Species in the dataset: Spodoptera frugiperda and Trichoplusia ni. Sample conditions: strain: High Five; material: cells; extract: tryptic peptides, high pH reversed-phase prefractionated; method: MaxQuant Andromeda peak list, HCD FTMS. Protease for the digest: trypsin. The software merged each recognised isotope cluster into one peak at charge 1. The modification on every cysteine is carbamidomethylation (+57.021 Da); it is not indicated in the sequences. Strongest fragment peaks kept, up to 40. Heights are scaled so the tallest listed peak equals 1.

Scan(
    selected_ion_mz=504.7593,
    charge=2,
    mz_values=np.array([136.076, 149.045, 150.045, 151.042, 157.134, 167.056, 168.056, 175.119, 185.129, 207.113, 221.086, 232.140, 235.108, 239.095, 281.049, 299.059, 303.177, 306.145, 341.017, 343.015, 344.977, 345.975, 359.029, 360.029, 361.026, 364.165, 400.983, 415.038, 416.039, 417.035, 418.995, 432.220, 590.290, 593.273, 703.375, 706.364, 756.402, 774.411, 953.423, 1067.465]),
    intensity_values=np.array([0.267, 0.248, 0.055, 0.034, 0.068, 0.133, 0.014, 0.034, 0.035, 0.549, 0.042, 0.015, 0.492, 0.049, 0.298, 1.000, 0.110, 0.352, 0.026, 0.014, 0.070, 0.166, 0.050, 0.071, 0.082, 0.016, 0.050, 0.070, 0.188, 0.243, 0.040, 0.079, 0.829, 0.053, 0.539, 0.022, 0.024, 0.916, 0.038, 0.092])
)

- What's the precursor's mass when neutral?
  In daltons, 1007.504, from (m/z − 1.00728) × 2.

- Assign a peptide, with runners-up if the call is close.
  1. AYALSAEAGR | 99%

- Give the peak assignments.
  136.076: imm(Y)
157.134: internal-AL-CO
175.119: y1
185.129: internal-AL
207.113: a2
232.140: y2
235.108: b2
303.177: y3
306.145: b3
432.220: y4
590.290: y6
703.375: y7
756.402: y8-H2O
774.411: y8

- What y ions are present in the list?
  y1, y2, y3, y4, y6, y7 and y8.

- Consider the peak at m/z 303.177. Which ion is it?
  m/z 303.177 = y3; the last 3 residues (AGR), charge 1+.

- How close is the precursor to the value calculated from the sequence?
  The calculated m/z is 504.7591, so the error is +0.4 ppm.